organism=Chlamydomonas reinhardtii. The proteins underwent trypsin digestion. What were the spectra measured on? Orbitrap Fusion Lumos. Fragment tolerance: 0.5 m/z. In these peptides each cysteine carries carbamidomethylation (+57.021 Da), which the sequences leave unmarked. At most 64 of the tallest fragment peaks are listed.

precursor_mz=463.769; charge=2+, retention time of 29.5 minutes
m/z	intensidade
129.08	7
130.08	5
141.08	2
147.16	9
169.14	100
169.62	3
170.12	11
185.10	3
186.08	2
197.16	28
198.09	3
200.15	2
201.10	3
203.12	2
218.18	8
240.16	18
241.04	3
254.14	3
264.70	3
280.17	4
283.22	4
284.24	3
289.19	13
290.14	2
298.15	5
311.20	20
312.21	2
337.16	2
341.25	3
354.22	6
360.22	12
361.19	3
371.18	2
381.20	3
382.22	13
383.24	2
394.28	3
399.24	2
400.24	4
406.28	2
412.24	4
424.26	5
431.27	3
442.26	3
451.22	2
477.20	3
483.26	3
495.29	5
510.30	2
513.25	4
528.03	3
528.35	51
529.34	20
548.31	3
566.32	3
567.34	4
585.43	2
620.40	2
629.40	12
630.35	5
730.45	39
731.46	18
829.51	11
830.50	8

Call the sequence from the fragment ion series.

The 2+ precursor ion, m/z 463.769, has neutral mass 925.523 Da.

y-ion ladder, read starting at the C-terminus, from H2O plus a proton (19.018):
y1 147.16: +128.14 = K/Q
y2 218.18: +71.02 = A
y3 289.19: +71.01 = A
y4 360.22: +71.03 = A
y5 431.27: +71.05 = A
y6 528.35: +97.08 = P
y7 629.40: +101.05 = T
y8 730.45: +101.05 = T
y9 829.51: +99.06 = V
Mass difference, last y ion to MH+: 97.02 = P

Starting from a proton (1.007), the b series reads from the N-terminus:
b2 197.16: +196.15 = possibly P + V (order not shown)
b3 298.15: +100.99 = T
b4 399.24: +101.09 = T
b6 567.34: +168.10 = possibly A + P (order not shown)

PVTTPAAAAK, calculated mass 925.523 Da, is the peptide that was matched. The mass differences alone cannot distinguish K from Q.

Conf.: 99%
Peaks accounted for: 169.14 = a2 | 528.35 = y6 | 730.45 = y8 | 197.16 = b2 | 529.34 = y6 iso1 | 731.46 = y8 iso1 | 289.19 = y3 | 382.22 = b4-NH3 | 629.40 = y7 | 360.22 = y4 | 829.51 = y9 | 147.16 = y1 | 830.50 = y9 iso1 | 218.18 = y2 | 298.15 = b3 | 630.35 = y7 iso1 | 567.34 = b6 | 280.17 = b3-H2O | 381.20 = b4-H2O | 431.27 = y5 | 361.19 = y4 iso1 | 383.24 = b4-NH3 iso1 | 371.18 = a4 | 399.24 = b4 | 200.15 = y2-H2O | 620.40 = b7-H2O